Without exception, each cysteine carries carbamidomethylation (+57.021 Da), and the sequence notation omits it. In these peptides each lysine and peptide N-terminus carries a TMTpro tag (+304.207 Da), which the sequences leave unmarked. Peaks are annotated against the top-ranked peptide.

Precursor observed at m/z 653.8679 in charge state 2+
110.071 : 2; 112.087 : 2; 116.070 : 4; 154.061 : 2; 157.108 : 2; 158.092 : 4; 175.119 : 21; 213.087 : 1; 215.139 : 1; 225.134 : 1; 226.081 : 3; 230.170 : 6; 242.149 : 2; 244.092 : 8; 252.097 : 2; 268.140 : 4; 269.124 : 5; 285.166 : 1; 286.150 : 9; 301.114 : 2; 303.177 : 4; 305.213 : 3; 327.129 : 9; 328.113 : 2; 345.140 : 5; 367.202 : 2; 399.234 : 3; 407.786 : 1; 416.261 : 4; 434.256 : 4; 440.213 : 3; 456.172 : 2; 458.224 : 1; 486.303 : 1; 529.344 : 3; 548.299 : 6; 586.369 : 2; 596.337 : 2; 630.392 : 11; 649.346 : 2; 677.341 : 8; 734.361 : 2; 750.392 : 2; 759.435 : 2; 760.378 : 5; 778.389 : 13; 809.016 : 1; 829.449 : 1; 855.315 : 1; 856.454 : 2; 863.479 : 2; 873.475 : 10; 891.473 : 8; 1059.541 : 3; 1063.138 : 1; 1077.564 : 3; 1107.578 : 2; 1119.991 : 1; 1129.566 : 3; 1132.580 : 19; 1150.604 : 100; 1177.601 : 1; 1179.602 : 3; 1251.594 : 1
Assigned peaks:
  175.119 y1+
  778.389 b4+
  630.392 y5+
  873.475 y7+
  327.129 int(NET-H2O)
  286.150 y2-NH3+
  677.341 b3+
  891.473 b5+
  548.299 b2+
  760.378 b4-H2O+
  345.140 int(NET)
  434.256 b1+
  416.261 y3+
  303.177 y2+
  158.092 y1-NH3+
  529.344 y4+
  399.234 y3-NH3+
  305.213 tag ion
  750.392 a4+
  863.479 a5+
  759.435 y6+
  112.087 immonium R-NH3
  856.454 y7-NH3+
  649.346 a3+
  157.108 y1-H2O+
  458.224 int(NETL)
  285.166 y2-H2O+
Best hit: ENETLIQR
ID confidence: 99%
Elemental formula: C49[13C]7H96N14[15N]2O19
Theoretical neutral mass: 1305.7213 Da
Bond coverage: 7 of 7
From protein: Parafibromin (Cdc73, Q8JZM7)
Location: 400-407
Protein's organism: Mus musculus
Residues whose order the peaks leave open: none

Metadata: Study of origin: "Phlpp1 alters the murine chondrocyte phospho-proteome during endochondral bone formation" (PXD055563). Material from Mus musculus was analysed. The sample: material: chondrocytes; extract: total protein (unenriched); fraction: 01. The proteins were cleaved with trypsin. Instrument: Orbitrap Fusion Lumos.